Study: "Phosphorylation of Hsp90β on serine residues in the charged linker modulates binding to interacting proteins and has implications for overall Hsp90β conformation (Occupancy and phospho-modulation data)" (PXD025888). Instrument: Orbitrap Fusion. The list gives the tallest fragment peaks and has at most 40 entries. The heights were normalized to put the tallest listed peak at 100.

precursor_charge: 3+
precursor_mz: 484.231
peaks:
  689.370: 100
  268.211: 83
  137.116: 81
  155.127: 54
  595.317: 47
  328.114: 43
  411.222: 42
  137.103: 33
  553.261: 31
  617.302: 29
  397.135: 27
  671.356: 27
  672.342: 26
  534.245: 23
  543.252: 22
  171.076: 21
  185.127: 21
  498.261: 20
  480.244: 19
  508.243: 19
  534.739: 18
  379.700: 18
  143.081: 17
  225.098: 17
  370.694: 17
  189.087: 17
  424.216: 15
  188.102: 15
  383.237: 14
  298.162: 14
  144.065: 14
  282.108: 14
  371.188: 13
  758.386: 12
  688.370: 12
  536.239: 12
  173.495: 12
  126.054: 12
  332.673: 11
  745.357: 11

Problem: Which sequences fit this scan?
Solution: QR[Label:13C(6)15N(4)]EEK[Label:13C(6)15N(2)]S[Phospho]PDDLK[Label:13C(6)15N(2)] [secure, 99%]

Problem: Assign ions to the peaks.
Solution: 689.370: b5, 268.211: y2, 137.116: y1-H2O, 155.127: y1, 595.317: y5, 328.114: int. PDD, 553.261: b4, 671.356: b5-H2O, 672.342: b5-NH3, 543.252: b9-H3PO4++, 498.261: y4, 379.700: b6-H3PO4++, 424.216: b3, 383.237: y3, 298.162: y5++, 758.386: b6-H3PO4, 536.239: b4-NH3, 332.673: y6-H3PO4++

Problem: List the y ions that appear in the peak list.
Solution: y1, y2, y3, y4 and y5.

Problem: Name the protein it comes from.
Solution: M-phase phosphoprotein 8 (MPHOSPH8, Q99549), residues 159 to 169.

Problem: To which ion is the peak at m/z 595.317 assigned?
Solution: m/z 595.317 represents y5, namely the last 5 residues (PDDLK), charge 1+.

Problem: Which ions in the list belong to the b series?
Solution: b3, b4 and b5.